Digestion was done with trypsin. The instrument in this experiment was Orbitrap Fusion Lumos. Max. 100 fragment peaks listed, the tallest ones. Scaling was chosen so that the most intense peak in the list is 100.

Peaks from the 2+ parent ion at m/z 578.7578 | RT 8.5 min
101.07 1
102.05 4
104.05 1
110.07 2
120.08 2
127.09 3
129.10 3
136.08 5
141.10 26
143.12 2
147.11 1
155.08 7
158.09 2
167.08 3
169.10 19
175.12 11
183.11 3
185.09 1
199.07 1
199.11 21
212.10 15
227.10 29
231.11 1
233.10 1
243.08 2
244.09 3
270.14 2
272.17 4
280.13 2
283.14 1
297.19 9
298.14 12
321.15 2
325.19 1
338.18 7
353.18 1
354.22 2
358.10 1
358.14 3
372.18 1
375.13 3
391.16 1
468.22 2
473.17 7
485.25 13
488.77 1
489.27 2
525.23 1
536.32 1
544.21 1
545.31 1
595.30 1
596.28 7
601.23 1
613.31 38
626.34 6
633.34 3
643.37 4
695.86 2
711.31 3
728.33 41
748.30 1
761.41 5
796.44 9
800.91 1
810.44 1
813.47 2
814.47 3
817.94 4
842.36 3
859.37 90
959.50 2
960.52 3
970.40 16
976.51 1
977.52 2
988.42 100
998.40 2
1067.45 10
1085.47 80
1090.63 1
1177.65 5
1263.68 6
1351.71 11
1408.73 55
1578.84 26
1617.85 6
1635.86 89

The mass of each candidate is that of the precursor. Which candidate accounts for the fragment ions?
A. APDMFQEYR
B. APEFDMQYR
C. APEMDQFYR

APEMDQFYR, listed as C. Number of matched b and y ions: 5 for A, 7 for B and 11 for C.

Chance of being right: 99%
Ion assignments:
| m/z | ion |
|---|---|
| 101.07 | immonium Q |
| 102.05 | immonium E |
| 104.05 | immonium M |
| 120.08 | immonium F |
| 136.08 | immonium Y |
| 141.10 | a(2) |
| 158.09 | y(1)-NH3 |
| 169.10 | b(2) |
| 175.12 | y(1) |
| 199.11 | int. PE-CO |
| 227.10 | int. PE |
| 244.09 | int. DQ |
| 270.14 | a(3) |
| 280.13 | b(3)-H2O |
| 298.14 | b(3) |
| 321.15 | y(2)-NH3 |
| 338.18 | y(2) |
| 358.14 | int. PEM |
| 375.13 | int. MDQ |
| 391.16 | int. DQF |
| 468.22 | y(3)-NH3 |
| 473.17 | int. PEMD |
| 485.25 | y(3) |
| 544.21 | b(5) |
| 595.30 | y(4)-H2O |
| 596.28 | y(4)-NH3 |
| 601.23 | int. PEMDQ |
| 613.31 | y(4) |
| 711.31 | y(5)-NH3 |
| 728.33 | y(5) |
| 748.30 | int. PEMDQF |
| 842.36 | y(6)-NH3 |
| 859.37 | y(6) |
| 970.40 | y(7)-H2O |
| 988.42 | y(7) |
| 1067.45 | y(8)-H2O |
| 1085.47 | y(8) |